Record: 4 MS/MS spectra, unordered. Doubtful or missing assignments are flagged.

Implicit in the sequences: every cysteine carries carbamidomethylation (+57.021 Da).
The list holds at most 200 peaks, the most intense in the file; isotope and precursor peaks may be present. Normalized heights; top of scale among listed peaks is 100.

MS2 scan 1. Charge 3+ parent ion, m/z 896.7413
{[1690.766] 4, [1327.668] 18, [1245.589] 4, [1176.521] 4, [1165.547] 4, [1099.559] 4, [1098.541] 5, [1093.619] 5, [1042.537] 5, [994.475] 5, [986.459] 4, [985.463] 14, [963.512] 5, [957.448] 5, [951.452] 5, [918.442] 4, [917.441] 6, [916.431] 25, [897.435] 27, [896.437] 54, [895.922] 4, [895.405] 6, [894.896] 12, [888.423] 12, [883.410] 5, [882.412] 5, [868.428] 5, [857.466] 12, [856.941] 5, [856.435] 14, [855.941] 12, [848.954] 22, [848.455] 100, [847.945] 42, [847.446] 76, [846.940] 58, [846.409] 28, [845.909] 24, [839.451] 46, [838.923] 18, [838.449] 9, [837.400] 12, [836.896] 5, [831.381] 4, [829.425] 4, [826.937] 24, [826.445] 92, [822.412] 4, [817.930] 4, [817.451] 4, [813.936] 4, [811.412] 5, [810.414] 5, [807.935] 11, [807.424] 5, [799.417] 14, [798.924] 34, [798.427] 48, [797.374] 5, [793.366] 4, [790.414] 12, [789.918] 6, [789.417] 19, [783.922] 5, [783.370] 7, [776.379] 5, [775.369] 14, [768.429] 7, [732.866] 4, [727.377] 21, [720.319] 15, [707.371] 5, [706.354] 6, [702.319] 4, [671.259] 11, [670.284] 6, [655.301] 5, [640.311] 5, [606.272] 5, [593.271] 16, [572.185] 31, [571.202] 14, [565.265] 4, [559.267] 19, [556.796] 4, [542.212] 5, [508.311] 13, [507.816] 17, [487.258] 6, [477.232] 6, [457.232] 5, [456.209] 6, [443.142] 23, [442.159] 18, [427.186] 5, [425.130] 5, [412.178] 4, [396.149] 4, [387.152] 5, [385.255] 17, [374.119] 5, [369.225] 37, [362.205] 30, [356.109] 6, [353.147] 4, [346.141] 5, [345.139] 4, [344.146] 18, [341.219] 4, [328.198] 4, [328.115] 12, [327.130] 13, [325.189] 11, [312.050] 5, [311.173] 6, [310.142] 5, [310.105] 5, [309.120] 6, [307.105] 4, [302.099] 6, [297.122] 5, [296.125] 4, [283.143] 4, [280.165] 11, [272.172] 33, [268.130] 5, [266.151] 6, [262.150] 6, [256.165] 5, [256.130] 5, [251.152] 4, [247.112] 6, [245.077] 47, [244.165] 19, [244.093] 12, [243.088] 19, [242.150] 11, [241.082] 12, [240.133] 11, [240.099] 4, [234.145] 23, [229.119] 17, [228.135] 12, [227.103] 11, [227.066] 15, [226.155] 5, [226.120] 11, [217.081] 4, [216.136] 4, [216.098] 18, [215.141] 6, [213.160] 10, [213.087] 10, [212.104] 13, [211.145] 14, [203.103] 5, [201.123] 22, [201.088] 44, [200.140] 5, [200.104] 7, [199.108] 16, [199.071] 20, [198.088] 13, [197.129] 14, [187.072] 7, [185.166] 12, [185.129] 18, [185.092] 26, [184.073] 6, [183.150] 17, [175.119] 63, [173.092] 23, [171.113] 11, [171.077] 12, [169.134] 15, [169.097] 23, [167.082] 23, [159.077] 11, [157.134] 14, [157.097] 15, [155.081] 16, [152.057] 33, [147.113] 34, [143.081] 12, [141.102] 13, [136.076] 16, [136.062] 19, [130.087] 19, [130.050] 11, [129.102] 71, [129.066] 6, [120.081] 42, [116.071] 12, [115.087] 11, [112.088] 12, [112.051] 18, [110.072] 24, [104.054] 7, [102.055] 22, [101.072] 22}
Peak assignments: 147.113: y(1) | 234.145: y(2) | 362.205: y(4) | 477.232: y(5) | 606.272: y(6) | 720.319: y(7) | 916.431: y(9) | 894.896: y(16) 2+ | 216.098: b(2) | 345.139: b(3) | 129.102: y(1)-H2O | 130.087: y(1)-NH3 | 216.136: y(2)-H2O | 173.092: y(4)-NH3 2+ | 985.463: y(10)-H3PO4 | 1098.541: y(11)-H3PO4 | 797.374: y(15)-H3PO4 2+ | 845.909: y(16)-H3PO4 2+ | 198.088: b(2)-H2O | 199.071: b(2)-NH3 | 327.130: b(3)-H2O | 328.115: b(3)-NH3 | 442.159: b(4)-H2O | 443.142: b(4)-NH3 | 571.202: b(5)-H2O | 572.185: b(5)-NH3 | 671.259: b(6)-NH3 | 883.410: b(8)-NH3 | 101.072: a(1) | 244.093: internal-DGA | 302.099: internal-EDG | 311.173: internal-PVN | 344.146: internal-DEV | 356.109: internal-EDE-H2O | 374.119: internal-EDE | 456.209: internal-PETQ | 457.232: internal-DEVL | 593.271: internal-PETQH | 706.354: internal-PETQHI | 102.055: imm(E) | 110.072: imm(H) | 846.409: y(16)-H3PO4 2+ isotope | 895.405: y(16) 2+ isotope | 917.441: y(9) isotope | 918.442: y(9) 2nd isotope | 986.459: y(10)-H3PO4 isotope
Assignment: QSEDEVLVPETQHIS[Phospho]PVNEDGASK
Certainty: high, 90%
Chemical formula: C109H175N30O47P | Error: +2.1 ppm | Source protein: DUF7357 domain-containing protein (NCU07187, V5ILS4) | Position in protein: 1047-1070 | Observed mass: 2687.202 Da

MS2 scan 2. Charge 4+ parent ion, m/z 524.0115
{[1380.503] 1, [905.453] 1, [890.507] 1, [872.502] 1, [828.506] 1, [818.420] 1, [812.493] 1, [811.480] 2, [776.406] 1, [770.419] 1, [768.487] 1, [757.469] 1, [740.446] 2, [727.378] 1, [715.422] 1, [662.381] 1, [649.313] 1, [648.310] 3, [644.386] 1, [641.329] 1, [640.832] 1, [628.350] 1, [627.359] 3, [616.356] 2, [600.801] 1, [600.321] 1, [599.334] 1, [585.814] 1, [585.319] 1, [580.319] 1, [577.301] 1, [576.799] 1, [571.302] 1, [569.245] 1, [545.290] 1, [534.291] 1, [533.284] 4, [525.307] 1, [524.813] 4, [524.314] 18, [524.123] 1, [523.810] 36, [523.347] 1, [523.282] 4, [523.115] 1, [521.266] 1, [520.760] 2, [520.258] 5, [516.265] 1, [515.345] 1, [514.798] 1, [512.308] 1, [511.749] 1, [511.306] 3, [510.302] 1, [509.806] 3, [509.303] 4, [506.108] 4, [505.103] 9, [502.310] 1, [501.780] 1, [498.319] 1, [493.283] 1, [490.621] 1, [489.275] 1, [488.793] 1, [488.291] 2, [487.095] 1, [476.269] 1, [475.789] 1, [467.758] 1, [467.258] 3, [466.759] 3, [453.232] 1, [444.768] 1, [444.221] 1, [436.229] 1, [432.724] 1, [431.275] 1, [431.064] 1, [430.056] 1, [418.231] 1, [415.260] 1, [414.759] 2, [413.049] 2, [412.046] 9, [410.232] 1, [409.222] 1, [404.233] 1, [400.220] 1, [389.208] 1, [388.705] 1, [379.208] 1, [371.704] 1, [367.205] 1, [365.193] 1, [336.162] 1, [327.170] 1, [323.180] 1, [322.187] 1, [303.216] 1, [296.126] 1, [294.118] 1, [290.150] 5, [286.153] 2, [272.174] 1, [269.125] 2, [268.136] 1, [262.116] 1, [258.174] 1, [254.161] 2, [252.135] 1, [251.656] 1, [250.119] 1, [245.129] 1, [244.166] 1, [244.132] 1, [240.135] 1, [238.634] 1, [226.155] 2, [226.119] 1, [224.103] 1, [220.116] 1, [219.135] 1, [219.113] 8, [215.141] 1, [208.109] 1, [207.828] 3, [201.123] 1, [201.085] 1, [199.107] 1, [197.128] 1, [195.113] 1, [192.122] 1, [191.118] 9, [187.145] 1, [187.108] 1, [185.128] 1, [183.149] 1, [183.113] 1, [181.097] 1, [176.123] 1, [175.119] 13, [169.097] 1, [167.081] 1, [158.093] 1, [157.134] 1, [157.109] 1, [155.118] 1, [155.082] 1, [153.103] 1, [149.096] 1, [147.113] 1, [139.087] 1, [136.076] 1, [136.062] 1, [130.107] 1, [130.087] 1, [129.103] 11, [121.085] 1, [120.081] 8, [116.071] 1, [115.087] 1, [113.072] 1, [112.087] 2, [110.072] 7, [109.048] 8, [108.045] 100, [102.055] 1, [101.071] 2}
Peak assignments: 175.119: y(1) | 322.187: y(2) | 379.208: y(3) | 476.269: y(4) | 238.634: y(4) 2+ | 533.284: y(5) | 648.310: y(6) | 776.406: y(7) | 388.705: y(7) 2+ | 905.453: y(8) | 453.232: y(8) 2+ | 545.290: y(10) 2+ | 286.153: b(2) | 511.306: b(4) | 157.109: y(1)-H2O | 158.093: y(1)-NH3 | 516.265: y(5)-NH3 | 444.221: y(8)-H2O 2+ | 600.321: y(11)-H2O 2+ | 600.801: y(11)-NH3 2+ | 268.136: b(2)-H2O | 269.125: b(2)-NH3 | 365.193: b(3)-H2O | 493.283: b(4)-H2O | 580.319: b(5)-H3PO4 | 102.055: a(1) | 101.071: imm(Q) | 112.087: imm(R-NH3) | 120.081: imm(F) | 121.085: imm(F) isotope | 176.123: y(1) isotope | 389.208: y(7) 2+ isotope | 512.308: b(4) isotope | 534.291: y(5) isotope | 649.313: y(6) isotope
Assignment: ERPKS[Phospho]PTQLAEKDGPGFR
Certainty: moderate, 80%
Also possible: ERPKSPT[Phospho]QLAEKDGPGFR, very low, 5%
Source protein: HECT domain-containing protein (NCU04024, Q1K606) | Position in protein: 191-208 | Observed mass: 2092.017 Da

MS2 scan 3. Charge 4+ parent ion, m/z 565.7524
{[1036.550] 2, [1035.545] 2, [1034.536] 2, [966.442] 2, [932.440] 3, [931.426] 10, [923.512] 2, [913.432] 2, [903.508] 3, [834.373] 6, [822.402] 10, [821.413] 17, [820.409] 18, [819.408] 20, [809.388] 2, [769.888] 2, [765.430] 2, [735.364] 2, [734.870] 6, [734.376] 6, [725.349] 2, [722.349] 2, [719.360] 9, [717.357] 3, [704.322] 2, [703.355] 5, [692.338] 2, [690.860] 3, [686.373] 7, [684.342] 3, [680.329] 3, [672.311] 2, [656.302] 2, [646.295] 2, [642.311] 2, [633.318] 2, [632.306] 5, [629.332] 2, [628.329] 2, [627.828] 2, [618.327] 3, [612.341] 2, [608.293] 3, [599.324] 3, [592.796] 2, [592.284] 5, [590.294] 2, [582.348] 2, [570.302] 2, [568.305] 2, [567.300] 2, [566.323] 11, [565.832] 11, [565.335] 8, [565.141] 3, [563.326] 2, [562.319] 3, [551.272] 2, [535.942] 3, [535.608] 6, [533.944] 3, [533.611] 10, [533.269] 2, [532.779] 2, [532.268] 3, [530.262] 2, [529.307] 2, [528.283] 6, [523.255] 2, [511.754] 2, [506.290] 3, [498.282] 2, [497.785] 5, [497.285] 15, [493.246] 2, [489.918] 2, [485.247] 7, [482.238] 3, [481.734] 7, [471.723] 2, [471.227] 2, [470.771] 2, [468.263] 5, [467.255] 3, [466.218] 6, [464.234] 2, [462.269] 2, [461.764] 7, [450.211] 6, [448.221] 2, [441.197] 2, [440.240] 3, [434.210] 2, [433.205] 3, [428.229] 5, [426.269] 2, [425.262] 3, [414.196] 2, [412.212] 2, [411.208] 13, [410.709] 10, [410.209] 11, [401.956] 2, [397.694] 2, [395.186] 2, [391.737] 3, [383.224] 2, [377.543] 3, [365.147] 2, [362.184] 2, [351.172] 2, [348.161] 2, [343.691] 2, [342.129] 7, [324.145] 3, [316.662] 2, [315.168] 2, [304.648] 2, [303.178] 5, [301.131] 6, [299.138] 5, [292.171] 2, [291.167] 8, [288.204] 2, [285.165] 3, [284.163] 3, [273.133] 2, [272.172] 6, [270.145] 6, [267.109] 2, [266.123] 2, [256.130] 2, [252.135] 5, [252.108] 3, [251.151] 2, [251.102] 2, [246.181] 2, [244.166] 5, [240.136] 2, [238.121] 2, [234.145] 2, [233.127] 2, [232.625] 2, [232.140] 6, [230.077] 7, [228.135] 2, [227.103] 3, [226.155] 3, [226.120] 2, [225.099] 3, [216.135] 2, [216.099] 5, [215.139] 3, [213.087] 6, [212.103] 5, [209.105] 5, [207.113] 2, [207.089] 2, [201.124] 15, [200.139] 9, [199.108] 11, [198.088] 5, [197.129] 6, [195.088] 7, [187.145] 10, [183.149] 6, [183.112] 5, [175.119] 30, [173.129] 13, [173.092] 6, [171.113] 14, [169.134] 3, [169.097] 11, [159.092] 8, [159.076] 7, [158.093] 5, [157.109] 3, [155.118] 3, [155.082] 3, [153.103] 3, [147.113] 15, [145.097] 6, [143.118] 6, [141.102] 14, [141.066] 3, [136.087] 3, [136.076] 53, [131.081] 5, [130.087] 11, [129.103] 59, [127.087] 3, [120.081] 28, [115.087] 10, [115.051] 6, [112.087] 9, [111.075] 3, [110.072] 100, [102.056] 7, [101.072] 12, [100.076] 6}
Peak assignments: 147.113: y(1) | 234.145: y(2) | 291.167: y(3) | 428.229: y(4) | 485.247: y(5) | 316.662: y(6) 2+ | 834.373: y(8) | 931.426: y(9) | 466.218: y(9) 2+ | 722.349: y(14) 2+ | 199.108: b(2) | 270.145: b(3) | 129.103: y(1)-H2O | 130.087: y(1)-NH3 | 216.135: y(2)-H2O | 351.172: y(7)-H2O 2+ | 252.135: b(3)-H2O | 481.734: b(9)-H3PO4 2+ | 171.113: a(2) | 252.108: internal-GHG | 395.186: internal-AWH | 110.072: imm(H) | 112.087: imm(R-NH3) | 120.081: imm(F) | 159.092: imm(W) | 111.075: imm(H) isotope | 292.171: y(3) isotope | 482.238: b(9)-H3PO4 2+ isotope
Assignment: TPAWHS[Phospho]GSRTPAPDSFGHGSK
Certainty: low, 50%
Also possible: TPAWHSGS[Phospho]RTPAPDSFGHGSK, very low, 25%; TPAWHSGSRT[Phospho]PAPDSFGHGSK, very low, 20%
Source protein: Transcription elongation factor spt5 (trf-3, Q7S3C4) | Position in protein: 911-931 | Observed mass: 2258.980 Da

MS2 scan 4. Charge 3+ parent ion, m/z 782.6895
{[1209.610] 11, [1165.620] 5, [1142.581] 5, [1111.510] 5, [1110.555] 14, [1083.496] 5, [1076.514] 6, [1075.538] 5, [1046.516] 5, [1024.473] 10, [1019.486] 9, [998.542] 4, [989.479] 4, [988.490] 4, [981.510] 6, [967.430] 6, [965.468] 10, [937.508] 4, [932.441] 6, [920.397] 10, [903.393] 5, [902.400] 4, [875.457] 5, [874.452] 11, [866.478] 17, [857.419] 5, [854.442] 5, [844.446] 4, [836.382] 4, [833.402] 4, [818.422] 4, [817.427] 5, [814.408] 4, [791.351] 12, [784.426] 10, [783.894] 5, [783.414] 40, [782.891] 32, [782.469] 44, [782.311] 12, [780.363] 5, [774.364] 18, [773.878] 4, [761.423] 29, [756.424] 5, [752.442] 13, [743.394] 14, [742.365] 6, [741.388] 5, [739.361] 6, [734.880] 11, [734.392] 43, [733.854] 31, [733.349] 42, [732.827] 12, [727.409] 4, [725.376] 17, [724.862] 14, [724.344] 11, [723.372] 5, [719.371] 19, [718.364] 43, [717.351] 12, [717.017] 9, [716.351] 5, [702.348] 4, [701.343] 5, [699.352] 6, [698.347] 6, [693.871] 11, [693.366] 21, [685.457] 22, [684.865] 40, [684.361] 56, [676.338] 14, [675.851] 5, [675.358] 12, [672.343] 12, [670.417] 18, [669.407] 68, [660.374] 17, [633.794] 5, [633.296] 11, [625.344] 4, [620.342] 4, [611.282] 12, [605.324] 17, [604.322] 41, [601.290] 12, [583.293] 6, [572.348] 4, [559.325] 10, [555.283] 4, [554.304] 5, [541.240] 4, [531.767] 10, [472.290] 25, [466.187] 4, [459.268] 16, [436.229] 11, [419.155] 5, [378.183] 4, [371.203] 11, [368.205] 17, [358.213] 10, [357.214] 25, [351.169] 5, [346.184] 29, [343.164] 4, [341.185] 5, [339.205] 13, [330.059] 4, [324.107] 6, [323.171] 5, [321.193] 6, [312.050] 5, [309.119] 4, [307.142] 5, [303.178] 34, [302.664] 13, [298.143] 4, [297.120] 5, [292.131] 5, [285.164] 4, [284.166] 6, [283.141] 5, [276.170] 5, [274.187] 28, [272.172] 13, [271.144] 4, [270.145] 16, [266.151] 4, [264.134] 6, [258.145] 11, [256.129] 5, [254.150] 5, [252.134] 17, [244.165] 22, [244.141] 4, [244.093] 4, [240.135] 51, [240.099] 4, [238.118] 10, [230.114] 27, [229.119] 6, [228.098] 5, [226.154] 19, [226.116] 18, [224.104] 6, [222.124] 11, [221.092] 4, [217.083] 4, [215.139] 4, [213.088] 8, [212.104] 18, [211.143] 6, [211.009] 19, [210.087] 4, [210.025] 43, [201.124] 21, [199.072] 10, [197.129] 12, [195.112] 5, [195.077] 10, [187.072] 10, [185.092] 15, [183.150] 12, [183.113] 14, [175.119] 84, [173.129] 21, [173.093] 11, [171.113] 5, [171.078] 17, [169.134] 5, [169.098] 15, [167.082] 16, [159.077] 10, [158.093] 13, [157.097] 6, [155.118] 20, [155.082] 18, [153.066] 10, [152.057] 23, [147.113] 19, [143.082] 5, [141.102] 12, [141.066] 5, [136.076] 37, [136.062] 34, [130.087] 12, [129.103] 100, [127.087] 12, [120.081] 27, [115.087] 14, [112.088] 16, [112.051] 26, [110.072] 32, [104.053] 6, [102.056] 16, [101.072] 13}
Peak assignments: 175.119: y(1) | 276.170: y(2) | 472.290: y(4) | 559.325: y(5) | 660.374: y(6) | 761.423: y(7) | 965.468: y(9) | 531.767: y(10) 2+ | 285.164: b(2) | 222.124: b(4) 2+ | 158.093: y(1)-NH3 | 358.213: y(3)-NH3 | 743.394: y(7)-H2O | 1142.581: y(12)-CH4SO | 773.878: y(16)-H3PO4 2+ | 1046.516: y(22)-H3PO4 2+ | 368.205: b(3)-H2O | 343.164: b(7)-NH3 2+ | 854.442: b(9)-H2O | 101.072: imm(Q) | 104.053: imm(M) | 112.088: imm(R-NH3)
Assignment: RQTGMGALGS[Phospho]TSGPGM[Oxidation]TTSPVTR
Certainty: low, 45%
Also possible: RQTGMGALGSTS[Phospho]GPGM[Oxidation]TTSPVTR, very low, 15%; RQTGMGALGST[Phospho]SGPGM[Oxidation]TTSPVTR, very low, 15%; RQT[Phospho]GMGALGSTSGPGM[Oxidation]TTSPVTR, very low, 10%; another sequence or form, very low, 15%
Source protein: phosphoinositide 5-phosphatase (NCU03298, Q7SEP4) | Position in protein: 1129-1151 | Observed mass: 2345.047 Da

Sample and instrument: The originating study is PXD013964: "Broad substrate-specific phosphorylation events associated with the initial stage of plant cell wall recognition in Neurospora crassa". Organism: Neurospora crassa. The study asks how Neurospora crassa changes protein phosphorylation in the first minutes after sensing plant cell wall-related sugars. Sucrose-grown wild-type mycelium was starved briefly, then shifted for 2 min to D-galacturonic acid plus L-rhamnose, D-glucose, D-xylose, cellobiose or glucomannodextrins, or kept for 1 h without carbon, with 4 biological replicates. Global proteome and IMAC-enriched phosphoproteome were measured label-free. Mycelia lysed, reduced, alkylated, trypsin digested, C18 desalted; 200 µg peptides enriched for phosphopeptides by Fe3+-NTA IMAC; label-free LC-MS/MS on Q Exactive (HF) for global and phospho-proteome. Proteolytic enzyme: trypsin.